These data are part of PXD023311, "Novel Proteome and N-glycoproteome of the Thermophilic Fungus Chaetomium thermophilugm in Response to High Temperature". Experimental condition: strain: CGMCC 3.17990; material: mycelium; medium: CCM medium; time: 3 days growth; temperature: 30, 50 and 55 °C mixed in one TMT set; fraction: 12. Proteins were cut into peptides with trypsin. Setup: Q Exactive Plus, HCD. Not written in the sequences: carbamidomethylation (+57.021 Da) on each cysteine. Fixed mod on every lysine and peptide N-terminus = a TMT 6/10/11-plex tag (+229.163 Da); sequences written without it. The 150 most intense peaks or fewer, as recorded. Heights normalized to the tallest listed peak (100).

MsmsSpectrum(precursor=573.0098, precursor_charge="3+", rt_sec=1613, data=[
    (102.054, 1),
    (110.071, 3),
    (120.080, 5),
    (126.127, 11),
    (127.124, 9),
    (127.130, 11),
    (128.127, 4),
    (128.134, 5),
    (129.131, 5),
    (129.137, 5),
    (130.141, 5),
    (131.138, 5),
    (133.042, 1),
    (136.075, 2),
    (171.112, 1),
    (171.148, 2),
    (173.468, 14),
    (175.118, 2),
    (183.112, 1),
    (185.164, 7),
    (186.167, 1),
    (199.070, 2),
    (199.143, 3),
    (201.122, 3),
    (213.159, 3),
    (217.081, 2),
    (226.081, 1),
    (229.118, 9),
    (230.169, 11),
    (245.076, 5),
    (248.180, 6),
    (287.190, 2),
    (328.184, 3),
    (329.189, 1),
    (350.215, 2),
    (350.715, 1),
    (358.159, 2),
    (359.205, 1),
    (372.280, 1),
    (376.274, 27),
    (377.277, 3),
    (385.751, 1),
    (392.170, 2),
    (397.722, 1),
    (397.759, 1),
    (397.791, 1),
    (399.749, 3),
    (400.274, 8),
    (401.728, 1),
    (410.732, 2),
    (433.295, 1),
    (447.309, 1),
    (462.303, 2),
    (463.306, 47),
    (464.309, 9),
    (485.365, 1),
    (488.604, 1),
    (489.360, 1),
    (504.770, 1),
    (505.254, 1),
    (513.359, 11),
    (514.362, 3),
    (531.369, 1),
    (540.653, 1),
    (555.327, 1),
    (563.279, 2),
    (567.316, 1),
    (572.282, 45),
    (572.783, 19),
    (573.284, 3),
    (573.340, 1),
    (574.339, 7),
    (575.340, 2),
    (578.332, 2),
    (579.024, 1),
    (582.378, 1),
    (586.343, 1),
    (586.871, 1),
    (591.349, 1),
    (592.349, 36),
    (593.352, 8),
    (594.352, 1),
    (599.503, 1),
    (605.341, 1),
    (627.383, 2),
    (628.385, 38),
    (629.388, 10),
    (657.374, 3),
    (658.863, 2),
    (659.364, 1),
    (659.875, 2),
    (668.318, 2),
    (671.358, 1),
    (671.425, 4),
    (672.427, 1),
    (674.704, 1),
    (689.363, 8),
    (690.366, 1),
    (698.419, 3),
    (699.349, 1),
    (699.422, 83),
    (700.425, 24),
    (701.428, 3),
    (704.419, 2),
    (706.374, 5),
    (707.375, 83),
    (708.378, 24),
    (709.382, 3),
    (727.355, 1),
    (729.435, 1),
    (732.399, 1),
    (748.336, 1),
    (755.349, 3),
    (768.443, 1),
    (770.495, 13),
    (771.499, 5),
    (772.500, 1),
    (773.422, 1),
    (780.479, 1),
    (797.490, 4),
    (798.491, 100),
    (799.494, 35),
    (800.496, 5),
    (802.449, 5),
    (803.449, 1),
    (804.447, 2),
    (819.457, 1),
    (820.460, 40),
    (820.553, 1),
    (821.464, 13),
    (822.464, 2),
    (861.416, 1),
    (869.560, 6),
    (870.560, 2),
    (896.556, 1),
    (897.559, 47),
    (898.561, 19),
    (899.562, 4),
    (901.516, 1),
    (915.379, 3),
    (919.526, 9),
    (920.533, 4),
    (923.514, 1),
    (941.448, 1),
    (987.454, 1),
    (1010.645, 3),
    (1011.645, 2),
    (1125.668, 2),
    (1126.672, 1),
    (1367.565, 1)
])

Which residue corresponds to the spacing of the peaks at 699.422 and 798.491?
Taking the difference yields 99.069, in agreement with valine (V), residue mass 99.068.

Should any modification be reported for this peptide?
Yes, the peptide is modified: deamidation on N4.

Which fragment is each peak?
798.49 b6, 699.42 b5, 707.38 y4, 463.31 y2, 897.56 b7, 820.46 y5, 628.39 b4, 592.35 y3, 799.49 b6 13C, 376.27 y1, 700.43 b5 13C, 708.38 y4 13C, 898.56 b7 13C, 821.46 y5 13C, 770.50 a6, 127.13 tag reporter, 513.36 b3, 126.13 tag reporter, 230.17 intact tag, 629.39 b4 13C, 919.53 y6, 127.12 tag reporter, 229.12 int LN[+0.9840], 464.31 y2 13C, 593.35 y3 13C, 400.27 b2, 689.36 y4-18, 574.34 y3-18, 185.16 int VI-28, 869.56 a7, 131.14 tag reporter, 245.08 int DE, 800.50 b6 13C2, 128.13 tag reporter, 771.50 a6 13C, 802.45 y5-18, 130.14 tag reporter, 129.13 tag reporter, 129.14 tag reporter, 128.13 tag reporter, 899.56 b7 13C2, 671.43 a5, 920.53 y6 13C, 377.28 y1 13C, 328.18 int VID, 213.16 int VI, 201.12 int LN[+0.9840]-28, 701.43 b5 13C2, 709.38 y4 13C2, 514.36 b3 13C, 1010.65 b8, 199.14 int VV, 217.08 int ES, 822.46 y5 13C2, 575.34 y3-18 13C, 1125.67 b9, 287.19 b1, 1011.65 b8 13C, 199.07 int ES-18, 870.56 a7 13C, 410.73 y5^2, 171.15 int VV-28, 358.16 int IDE, 594.35 y3 13C2, 803.45 y5-18 13C, 485.37 a3, 372.28 a2, 1126.67 b9 13C, 780.48 b6-18, 690.37 y4-18 13C, 102.05 E immonium, 672.43 a5 13C, 901.52 y6-18, 401.73 y5-18^2, 171.11 int AV, 186.17 int VI-28 13C, 329.19 int VID 13C, 772.50 a6 13C2

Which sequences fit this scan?
GLLN[+0.9840]AVVIDESK - 99%

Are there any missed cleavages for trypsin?
None were missed.

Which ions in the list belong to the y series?
y1, y2, y3, y4, y5 and y6.

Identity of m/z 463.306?
That peak, m/z 463.306, is y2: the last 2 residues (SK), charge 1+.